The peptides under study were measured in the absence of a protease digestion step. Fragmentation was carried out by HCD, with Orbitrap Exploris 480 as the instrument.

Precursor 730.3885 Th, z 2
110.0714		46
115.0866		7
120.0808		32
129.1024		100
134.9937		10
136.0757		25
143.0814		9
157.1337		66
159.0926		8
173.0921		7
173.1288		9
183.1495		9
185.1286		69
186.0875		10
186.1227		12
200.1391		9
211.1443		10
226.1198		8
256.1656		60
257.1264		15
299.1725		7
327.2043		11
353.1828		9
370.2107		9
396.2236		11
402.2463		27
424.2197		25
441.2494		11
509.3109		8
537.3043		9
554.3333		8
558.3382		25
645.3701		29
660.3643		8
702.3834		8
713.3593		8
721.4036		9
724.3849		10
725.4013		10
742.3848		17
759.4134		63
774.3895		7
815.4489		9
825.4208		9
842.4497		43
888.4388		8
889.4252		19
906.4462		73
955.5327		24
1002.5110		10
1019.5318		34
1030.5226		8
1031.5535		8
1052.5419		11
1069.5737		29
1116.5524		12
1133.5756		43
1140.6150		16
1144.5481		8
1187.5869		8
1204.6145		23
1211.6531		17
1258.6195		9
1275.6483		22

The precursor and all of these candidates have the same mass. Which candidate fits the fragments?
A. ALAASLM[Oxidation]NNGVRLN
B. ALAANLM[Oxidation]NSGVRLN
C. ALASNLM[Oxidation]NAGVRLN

It is B, ALAANLM[Oxidation]NSGVRLN.

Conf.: confident, 99%
Explained peaks:
  115.0866 int AA-CO
  143.0814 int AA
  157.1337 a2
  185.1286 b2
  186.0875 int AN
  256.1656 b3
  257.1264 int AAN
  299.1725 int ANL
  327.2043 b4
  370.2107 int LAAN
  402.2463 y3
  424.2197 b5-NH3
  441.2494 b5
  537.3043 b6-NH3
  554.3333 b6
  558.3382 y5
  645.3701 y6
  742.3848 y7-NH3
  759.4134 y7
  842.4497 y8-CH4SO
  888.4388 y8-H2O
  889.4252 y8-NH3
  906.4462 y8
  955.5327 y9-CH4SO
  1002.5110 y9-NH3
  1019.5318 y9
  1069.5737 y10-CH4SO
  1116.5524 y10-NH3
  1133.5756 y10
  1140.6150 y11-CH4SO
  1187.5869 y11-NH3
  1204.6145 y11
  1211.6531 y12-CH4SO
  1258.6195 y12-NH3
  1275.6483 y12